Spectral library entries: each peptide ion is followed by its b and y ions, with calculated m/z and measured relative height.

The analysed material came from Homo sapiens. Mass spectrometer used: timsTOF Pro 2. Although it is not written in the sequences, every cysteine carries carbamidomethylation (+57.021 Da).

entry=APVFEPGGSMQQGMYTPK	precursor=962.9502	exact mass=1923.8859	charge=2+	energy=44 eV
Mass	height	ion
244.166	0.36	y2
345.213	0.20	y3
415.234	0.35	b4
544.277	1.00	b5
639.317	0.30	y5
641.329	0.29	b6
696.339	0.11	y6
698.351	0.31	b7
755.372	0.29	b8
952.456	0.20	y8
973.445	0.24	b10
1286.583	0.26	b13
1381.624	0.49	y13
1510.667	0.44	y14

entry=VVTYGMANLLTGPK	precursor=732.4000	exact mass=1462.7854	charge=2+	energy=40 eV
Mass	height	ion
244.166	0.13	y2
300.192	0.08	b3
301.187	0.10	y3
402.235	0.41	y4
463.255	0.12	b4
515.319	0.40	y5
520.277	0.13	b5
628.403	0.14	y6
651.317	0.08	b6
722.354	0.06	b7
742.446	0.37	y7
813.483	0.59	y8
836.397	0.04	b8
944.523	0.15	y9
949.481	0.08	b9
1001.545	1.00	y10
1164.608	0.12	y11
1265.656	0.27	y12
1364.724	0.09	y13

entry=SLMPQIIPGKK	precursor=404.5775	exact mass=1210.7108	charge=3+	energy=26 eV
Mass	height	ion
429.282	0.95	y4
542.366	0.74	y5
655.450	0.46	y6
670.359	0.61	b6
783.509	1.00	y7
880.561	0.94	y8

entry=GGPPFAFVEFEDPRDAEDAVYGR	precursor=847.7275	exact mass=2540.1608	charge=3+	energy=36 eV
Mass	height	ion
309.156	0.33	b4
456.224	0.36	b5
527.261	0.31	b6
565.309	0.24	y5
624.802	0.64	y11^2
674.330	0.20	b7
680.336	0.23	y6
682.315	0.46	y12^2
746.837	0.35	y13^2
773.398	0.30	b8
809.379	0.29	y7
820.371	0.46	y14^2
831.383	0.34	b15^2
884.892	0.27	y15^2
902.441	0.28	b9
934.427	0.44	y16^2
995.443	0.25	y9
1007.961	0.46	y17^2
1043.479	0.36	y18^2
1117.013	0.31	y19^2
1165.540	1.00	y20^2
1178.552	0.19	b11
1214.066	0.44	y21^2
1248.597	0.29	y11
1293.579	0.28	b12

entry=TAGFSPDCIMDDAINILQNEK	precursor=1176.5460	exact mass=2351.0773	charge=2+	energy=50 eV
Mass	height	ion
518.257	0.63	y4
631.341	0.84	y5
971.552	0.45	y8
1080.449	0.63	b10
1403.683	1.00	y12

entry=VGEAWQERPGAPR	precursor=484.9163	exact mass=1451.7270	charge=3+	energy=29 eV
Mass	height	ion
455.746	0.44	y8^2
497.283	0.48	y5
543.256	0.30	b5
548.786	0.55	y9^2
584.305	0.74	y10^2
648.826	0.42	y11^2
653.384	0.24	y6
677.337	1.00	y12^2

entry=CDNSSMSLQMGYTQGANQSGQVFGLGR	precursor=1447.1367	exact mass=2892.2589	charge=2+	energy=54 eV
Mass	height	ion
402.246	0.90	y4
549.314	0.52	y5
564.172	0.78	b5
648.383	0.59	y6
695.212	0.76	b6
776.441	0.77	y7
782.244	0.59	b7
895.328	0.44	b8
1023.387	0.26	b9
1048.553	0.68	y10
1162.596	0.48	y11
1233.633	0.53	y12
1290.655	0.88	y13
1519.761	1.00	y15
1660.640	0.09	b15

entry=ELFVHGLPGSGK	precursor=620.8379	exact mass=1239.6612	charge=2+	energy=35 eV
Mass	height	ion
243.134	0.85	b2
348.188	0.60	y4
390.202	0.44	b3
445.241	0.63	y5
489.271	0.08	b4
558.325	0.32	y6
615.346	0.54	y7
626.330	0.48	b5
683.351	0.48	b6
752.405	0.75	y8
796.435	0.50	b7
851.473	0.42	y9
950.509	1.00	b9
998.542	0.72	y10

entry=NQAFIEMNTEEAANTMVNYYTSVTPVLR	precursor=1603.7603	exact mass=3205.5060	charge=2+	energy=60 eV
Mass	height	ion
243.109	0.60	b2
288.203	0.82	y2
461.214	0.54	b4
484.324	0.89	y4
574.298	0.36	b5
585.372	0.67	y5
684.440	1.00	y6
703.341	0.80	b6
771.472	0.53	y7
834.381	0.33	b7
872.520	0.58	y8
948.424	0.48	b8
1035.583	0.38	y9
1049.472	0.52	b9
1178.515	0.39	b10
1198.647	0.37	y10
1307.557	0.57	b11
1312.690	0.25	y11
1378.594	0.40	b12
1411.758	0.36	y12
1449.631	0.08	b13
1542.798	0.28	y13
1563.674	0.23	b14
1643.846	0.29	y14